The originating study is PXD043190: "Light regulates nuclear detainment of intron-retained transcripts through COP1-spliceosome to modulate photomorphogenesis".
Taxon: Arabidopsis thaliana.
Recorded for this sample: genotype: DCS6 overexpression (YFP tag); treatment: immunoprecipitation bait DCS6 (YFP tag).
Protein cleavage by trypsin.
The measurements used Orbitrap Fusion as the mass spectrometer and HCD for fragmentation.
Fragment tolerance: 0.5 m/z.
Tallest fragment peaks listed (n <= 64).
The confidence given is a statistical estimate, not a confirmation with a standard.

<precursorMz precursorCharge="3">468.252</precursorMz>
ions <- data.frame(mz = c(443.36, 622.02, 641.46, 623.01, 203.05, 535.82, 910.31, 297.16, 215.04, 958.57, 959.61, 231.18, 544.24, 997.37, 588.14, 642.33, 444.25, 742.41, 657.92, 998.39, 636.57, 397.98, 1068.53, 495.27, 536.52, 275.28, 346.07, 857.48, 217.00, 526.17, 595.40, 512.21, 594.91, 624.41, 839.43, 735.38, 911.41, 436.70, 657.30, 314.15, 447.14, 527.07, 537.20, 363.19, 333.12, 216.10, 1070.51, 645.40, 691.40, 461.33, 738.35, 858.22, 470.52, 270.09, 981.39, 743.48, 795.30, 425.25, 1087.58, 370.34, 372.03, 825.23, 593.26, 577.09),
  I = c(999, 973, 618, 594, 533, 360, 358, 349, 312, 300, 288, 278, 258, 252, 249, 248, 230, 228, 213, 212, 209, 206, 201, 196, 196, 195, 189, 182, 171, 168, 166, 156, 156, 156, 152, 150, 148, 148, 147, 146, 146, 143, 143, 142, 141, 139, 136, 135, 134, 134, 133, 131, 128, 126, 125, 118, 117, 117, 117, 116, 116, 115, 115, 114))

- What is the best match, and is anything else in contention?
  #1 ITTETDTPTPAKK 0.99

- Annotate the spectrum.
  [(215.04, "b2"), (275.28, "y2"), (346.07, "y3"), (372.03, "y7++"), (443.36, "y4"), (444.25, "y4 M+1"), (544.24, "y5 or y10++"), (594.91, "y11++"), (641.46, "y6"), (642.33, "y6 M+1"), (645.40, "y12++"), (742.41, "y7"), (743.48, "y7 M+1"), (857.48, "y8"), (958.57, "y9"), (1087.58, "y10")]

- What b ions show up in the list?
  b2.